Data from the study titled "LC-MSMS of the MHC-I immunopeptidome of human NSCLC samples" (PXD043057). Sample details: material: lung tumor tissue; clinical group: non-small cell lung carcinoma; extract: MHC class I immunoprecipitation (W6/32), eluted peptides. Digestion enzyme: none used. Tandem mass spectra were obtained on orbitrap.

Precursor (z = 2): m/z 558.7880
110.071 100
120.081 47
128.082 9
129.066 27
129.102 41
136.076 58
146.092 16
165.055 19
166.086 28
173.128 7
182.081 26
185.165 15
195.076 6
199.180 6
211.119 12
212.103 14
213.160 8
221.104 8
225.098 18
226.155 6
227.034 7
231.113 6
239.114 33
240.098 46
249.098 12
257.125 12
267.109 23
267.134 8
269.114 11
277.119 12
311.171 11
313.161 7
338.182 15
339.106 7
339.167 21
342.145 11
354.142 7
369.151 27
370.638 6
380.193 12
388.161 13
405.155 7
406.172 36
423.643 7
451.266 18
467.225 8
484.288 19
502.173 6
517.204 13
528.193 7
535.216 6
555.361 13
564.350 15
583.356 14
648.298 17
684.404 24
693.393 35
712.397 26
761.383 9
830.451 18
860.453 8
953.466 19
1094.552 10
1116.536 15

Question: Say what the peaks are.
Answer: 110.071 (imm H); 136.076 (imm Y); 182.081 (y1+); 185.165 (internal VL-CO); 213.160 (internal VL); 225.098 (internal HS); 239.114 (b2-H2O+); 240.098 (b2-NH3+); 249.098 (internal EH-H2O); 257.125 (b2+); 267.109 (internal EH); 269.114 (y2+); 338.182 (b3-H2O+); 339.167 (b3-NH3+); 354.142 (internal EHS); 380.193 (internal LEH); 388.161 (y3-H2O+); 406.172 (y3+); 451.266 (b4-H2O+); 467.225 (internal LEHS); 517.204 (y4-H2O+); 535.216 (y4+); 564.350 (b5-H2O+); 648.298 (y5+); 693.393 (b6-H2O+); 761.383 (y6+); 830.451 (b7-H2O+); 860.453 (y7+)

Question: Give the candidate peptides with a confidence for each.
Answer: QQVLLEHSY - 99%

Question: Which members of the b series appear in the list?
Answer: b2.

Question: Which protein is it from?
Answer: THAP domain-containing protein 2 (THAP2, Q9H0W7), residues 118 to 126.

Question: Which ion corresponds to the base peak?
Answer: m/z 110.071 is identified as imm H, representing the immonium ion of histidine.